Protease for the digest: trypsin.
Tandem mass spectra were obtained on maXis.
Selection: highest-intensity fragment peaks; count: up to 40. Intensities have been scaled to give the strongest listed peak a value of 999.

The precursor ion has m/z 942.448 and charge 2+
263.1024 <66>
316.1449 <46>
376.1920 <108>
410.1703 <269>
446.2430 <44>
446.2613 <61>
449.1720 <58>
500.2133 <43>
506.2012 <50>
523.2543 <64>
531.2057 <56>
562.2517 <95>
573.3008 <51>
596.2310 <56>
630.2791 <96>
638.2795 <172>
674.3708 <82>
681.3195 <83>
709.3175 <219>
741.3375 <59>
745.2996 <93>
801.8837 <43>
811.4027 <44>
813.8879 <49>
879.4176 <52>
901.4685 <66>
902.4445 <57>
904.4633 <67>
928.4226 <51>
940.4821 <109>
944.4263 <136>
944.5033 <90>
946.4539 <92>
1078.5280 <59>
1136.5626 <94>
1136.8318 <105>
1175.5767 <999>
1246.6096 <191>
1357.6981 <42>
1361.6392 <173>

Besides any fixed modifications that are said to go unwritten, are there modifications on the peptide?
No, none.

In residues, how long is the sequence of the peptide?
It has 17 residues.

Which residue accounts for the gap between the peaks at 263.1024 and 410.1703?
Here the gap is 147.0679, a match for phenylalanine (F) with its residue mass of 147.0684.

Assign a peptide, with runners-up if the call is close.
FDFLDAPSSESLEDALK [0.99]

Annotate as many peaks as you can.
446.2613,y4
904.4633,y8
1078.5280,y10
1175.5767,y11
1246.6096,y12
1361.6392,y13
681.3195,y13(2+)
811.4027,y15(2+)
263.1024,b2
410.1703,b3
523.2543,b4
638.2795,b5
709.3175,b6

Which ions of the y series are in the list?
y4, y8, y10, y11, y12, y13 and y15.

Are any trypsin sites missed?
Zero missed sites.